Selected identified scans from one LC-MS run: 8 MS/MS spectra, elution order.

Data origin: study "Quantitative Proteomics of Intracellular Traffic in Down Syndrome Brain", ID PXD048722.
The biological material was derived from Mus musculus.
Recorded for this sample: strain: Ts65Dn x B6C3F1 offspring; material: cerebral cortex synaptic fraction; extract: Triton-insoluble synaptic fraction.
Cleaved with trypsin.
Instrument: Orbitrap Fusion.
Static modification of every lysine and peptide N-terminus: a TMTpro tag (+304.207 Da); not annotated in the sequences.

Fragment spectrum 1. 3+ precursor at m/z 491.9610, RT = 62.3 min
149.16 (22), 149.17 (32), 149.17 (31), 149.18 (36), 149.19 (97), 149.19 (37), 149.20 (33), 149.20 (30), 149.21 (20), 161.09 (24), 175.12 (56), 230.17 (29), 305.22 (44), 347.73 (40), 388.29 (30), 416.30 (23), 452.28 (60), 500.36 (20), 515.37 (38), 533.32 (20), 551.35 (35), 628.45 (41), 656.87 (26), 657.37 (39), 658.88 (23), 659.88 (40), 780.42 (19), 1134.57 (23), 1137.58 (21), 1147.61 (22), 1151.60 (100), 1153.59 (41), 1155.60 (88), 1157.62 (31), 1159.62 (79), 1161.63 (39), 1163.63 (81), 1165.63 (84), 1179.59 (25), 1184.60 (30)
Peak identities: 175.12 (y1), 347.73 (y3 2+), 452.28 (b1), 551.35 (b2), 780.42 (b4), 305.22 (cleaved tag)
Assignment: FVNDKSR - fairly high
Monoisotopic mass: 1472.8597 Da

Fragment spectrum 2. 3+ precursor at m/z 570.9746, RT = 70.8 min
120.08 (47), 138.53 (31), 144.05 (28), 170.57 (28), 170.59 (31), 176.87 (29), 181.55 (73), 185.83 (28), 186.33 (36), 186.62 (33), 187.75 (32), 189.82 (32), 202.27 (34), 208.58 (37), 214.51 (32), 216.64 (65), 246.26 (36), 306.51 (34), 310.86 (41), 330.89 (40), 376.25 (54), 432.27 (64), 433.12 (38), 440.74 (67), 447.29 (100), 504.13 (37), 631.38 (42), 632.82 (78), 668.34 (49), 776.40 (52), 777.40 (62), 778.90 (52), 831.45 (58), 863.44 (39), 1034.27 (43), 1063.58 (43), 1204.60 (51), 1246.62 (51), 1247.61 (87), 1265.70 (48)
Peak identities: 432.27 (y3), 216.64 (y3 2+), 440.74 (y7 2+), 632.82 (y11 2+), 668.34 (y12 2+), 376.25 (b1), 447.29 (b2), 631.38 (b4), 831.45 (b6), 863.44 (y7-NH3), 1246.62 (y11-H2O), 1247.61 (y11-NH3), 120.08 (immonium F)
Assignment: AAPSAEFSVDRTR - fairly high
Monoisotopic mass: 1709.9021 Da

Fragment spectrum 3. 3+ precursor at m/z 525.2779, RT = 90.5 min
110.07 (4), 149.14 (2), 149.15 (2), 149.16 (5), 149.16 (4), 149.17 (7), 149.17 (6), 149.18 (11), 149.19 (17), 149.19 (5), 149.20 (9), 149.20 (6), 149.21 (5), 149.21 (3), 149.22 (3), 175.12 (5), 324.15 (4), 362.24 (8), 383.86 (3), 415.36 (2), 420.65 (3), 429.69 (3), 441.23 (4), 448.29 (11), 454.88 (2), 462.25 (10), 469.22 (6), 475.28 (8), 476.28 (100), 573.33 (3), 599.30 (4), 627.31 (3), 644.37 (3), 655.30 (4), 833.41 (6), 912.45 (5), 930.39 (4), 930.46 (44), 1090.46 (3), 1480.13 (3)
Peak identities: 175.12 (y1), 462.25 (y3), 599.30 (y4), 833.41 (y6), 930.46 (y7), 362.24 (b1), 476.28 (b2), 573.33 (b3), 644.37 (b4), 912.45 (y7-H2O), 448.29 (a2), 324.15 (int. HW), 469.22 (int. PSFH), 655.30 (int. PSFHW), 110.07 (immonium H)
Assignment: GNPAPSFHWTR - high
Monoisotopic mass: 1572.8122 Da

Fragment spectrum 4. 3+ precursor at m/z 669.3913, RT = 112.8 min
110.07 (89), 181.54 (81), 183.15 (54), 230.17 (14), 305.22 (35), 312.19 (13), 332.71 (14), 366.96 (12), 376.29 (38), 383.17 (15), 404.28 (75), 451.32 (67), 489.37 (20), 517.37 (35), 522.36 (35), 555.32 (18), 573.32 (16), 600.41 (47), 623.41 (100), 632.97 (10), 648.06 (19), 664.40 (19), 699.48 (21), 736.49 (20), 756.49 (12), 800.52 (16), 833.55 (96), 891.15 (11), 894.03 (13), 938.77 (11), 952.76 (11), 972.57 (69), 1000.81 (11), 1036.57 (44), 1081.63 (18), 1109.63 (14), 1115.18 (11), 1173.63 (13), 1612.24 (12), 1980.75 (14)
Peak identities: 451.32 (y1), 522.36 (y2), 623.41 (y3), 736.49 (y4), 833.55 (y5), 404.28 (b1), 517.37 (b2), 664.40 (b3), 1036.57 (b7), 1173.63 (b8), 600.41 (b3-CH4SO), 699.48 (b4-CH4SO), 800.52 (b5-CH4SO), 972.57 (b7-CH4SO), 1109.63 (b8-CH4SO), 376.29 (a1), 489.37 (a2), 648.06 (precursor-CH4SO 3+), 312.19 (int. PIT), 110.07 (immonium H), 305.22 (cleaved tag)
Assignment: VIM[Oxidation]VTGDHPITAK - high
Monoisotopic mass: 2005.1527 Da

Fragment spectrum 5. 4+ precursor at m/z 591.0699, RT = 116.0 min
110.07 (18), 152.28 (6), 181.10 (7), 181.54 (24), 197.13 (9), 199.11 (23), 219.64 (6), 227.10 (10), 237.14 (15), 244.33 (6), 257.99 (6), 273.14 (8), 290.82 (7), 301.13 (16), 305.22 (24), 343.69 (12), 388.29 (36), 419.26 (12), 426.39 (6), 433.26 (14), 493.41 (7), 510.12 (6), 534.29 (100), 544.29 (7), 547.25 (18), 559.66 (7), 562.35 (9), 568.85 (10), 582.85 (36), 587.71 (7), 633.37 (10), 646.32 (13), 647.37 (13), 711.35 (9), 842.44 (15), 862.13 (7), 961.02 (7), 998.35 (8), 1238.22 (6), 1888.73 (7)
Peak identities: 547.25 (y4), 646.32 (y5), 842.44 (y7), 419.26 (b2), 534.29 (b3), 582.85 (b6 2+), 647.37 (b7 2+), 433.26 (int. PVVH), 711.35 (int. PVVHYD), 110.07 (immonium H), 305.22 (cleaved tag)
Assignment: GGDPTKEPEPVVHYDI - fairly high
Monoisotopic mass: 2360.2509 Da

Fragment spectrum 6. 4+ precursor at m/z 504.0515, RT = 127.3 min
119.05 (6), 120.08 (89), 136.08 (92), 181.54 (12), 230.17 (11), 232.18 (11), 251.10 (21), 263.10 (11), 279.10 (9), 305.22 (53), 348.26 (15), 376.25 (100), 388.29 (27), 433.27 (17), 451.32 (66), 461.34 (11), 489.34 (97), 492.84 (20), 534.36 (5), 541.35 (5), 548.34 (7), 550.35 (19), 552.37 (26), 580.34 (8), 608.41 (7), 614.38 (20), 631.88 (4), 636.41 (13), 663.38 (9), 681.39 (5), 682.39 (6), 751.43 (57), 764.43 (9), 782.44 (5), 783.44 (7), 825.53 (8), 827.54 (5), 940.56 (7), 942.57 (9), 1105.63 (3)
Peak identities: 451.32 (y1), 552.37 (y2), 492.84 (y3 2+), 550.35 (y4 2+), 631.88 (y5 2+), 376.25 (b1), 489.34 (b2), 636.41 (b3), 751.43 (b4), 534.36 (y2-H2O), 541.35 (y4-H2O 2+), 348.26 (a1), 461.34 (a2), 608.41 (a3), 251.10 (int. DY-CO), 263.10 (int. FD), 279.10 (int. DY), 548.34 (int. DK), 120.08 (immonium F), 136.08 (immonium Y), 305.22 (cleaved tag)
Assignment: ALFDYDKTK - high
Monoisotopic mass: 2012.1764 Da

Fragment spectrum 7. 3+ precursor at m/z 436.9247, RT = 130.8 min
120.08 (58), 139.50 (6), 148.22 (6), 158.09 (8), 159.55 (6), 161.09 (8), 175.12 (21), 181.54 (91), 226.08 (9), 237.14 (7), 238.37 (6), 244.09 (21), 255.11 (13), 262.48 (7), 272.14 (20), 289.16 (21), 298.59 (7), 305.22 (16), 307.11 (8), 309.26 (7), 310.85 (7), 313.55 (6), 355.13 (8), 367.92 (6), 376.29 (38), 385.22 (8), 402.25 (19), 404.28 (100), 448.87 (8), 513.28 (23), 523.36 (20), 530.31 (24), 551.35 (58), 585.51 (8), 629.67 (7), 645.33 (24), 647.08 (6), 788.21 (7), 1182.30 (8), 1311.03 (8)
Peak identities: 175.12 (y1), 289.16 (y2), 402.25 (y3), 530.31 (y4), 645.33 (y5), 404.28 (b1), 551.35 (b2), 158.09 (y1-NH3), 272.14 (y2-NH3), 385.22 (y3-NH3), 513.28 (y4-NH3), 376.29 (a1), 523.36 (a2), 244.09 (int. DQ), 120.08 (immonium F), 305.22 (cleaved tag)
Assignment: VFLDQINR - high
Monoisotopic mass: 1307.7522 Da

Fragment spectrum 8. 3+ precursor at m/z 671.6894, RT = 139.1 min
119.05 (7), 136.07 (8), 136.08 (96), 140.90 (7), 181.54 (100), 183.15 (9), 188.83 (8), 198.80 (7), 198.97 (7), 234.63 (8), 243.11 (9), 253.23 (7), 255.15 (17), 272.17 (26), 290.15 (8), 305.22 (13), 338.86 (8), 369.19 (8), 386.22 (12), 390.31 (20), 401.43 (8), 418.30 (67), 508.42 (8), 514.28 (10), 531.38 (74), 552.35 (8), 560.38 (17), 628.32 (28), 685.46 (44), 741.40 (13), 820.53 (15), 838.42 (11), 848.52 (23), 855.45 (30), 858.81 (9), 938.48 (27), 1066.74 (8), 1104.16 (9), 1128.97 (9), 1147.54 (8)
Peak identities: 272.17 (y2), 386.22 (y3), 514.28 (y4), 628.32 (y5), 741.40 (y6), 855.45 (y7), 418.30 (b1), 531.38 (b2), 685.46 (b4), 848.52 (b5), 255.15 (y2-NH3), 369.19 (y3-NH3), 838.42 (y7-NH3), 938.48 (y8-CH4SO), 390.31 (a1), 820.53 (a5), 243.11 (int. NQ), 136.08 (immonium Y), 305.22 (cleaved tag)
Assignment: LLPGYYM[Oxidation]NLNQNPR - high
Monoisotopic mass: 2012.0474 Da